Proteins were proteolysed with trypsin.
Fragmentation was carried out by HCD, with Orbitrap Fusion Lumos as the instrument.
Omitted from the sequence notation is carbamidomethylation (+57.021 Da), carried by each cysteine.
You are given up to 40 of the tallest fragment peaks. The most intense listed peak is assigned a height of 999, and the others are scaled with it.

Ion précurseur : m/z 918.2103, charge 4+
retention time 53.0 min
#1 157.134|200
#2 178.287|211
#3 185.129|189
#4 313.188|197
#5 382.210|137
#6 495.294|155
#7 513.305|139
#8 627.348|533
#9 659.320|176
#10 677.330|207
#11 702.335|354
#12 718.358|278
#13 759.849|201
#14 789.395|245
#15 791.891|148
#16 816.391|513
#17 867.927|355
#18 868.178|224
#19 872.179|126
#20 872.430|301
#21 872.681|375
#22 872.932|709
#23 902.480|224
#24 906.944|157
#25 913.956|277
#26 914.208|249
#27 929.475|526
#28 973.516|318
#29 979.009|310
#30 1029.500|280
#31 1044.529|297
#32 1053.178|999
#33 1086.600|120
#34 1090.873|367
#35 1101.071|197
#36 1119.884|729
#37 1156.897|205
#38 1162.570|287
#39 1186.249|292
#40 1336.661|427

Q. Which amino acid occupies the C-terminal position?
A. R = arginine.

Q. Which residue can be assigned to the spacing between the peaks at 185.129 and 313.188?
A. The gap equals 128.059 and corresponds to glutamine (Q), which has a residue mass of 128.059.

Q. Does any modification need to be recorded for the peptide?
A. No, nothing to report.

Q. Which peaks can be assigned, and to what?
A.
m/z 157.134: a2
m/z 185.129: b2
m/z 313.188: b3
m/z 382.210: b4-H2O
m/z 495.294: b5-H2O
m/z 513.305: b5
m/z 702.335: y11^2
m/z 759.849: y12^2
m/z 791.891: b14^2
m/z 816.391: y13^2
m/z 872.179: y29^4
m/z 872.430: y29^4 iso1
m/z 872.681: y29^4 iso2
m/z 872.932: y14^2
m/z 906.944: b16^2
m/z 913.956: p-NH3^4
m/z 914.208: p-NH3^4 iso1
m/z 929.475: y15^2
m/z 979.009: y16^2
m/z 1029.500: y25^3
m/z 1044.529: y17^2
m/z 1053.178: y26^3
m/z 1090.873: y27^3
m/z 1101.071: y18^2
m/z 1119.884: y28^3
m/z 1162.570: y29^3
m/z 1186.249: y30^3
m/z 1336.661: y22^2

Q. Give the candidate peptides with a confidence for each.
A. IAQSIAYNHPDCVLMVLLIDERPEEVTEMQR - very high, 99%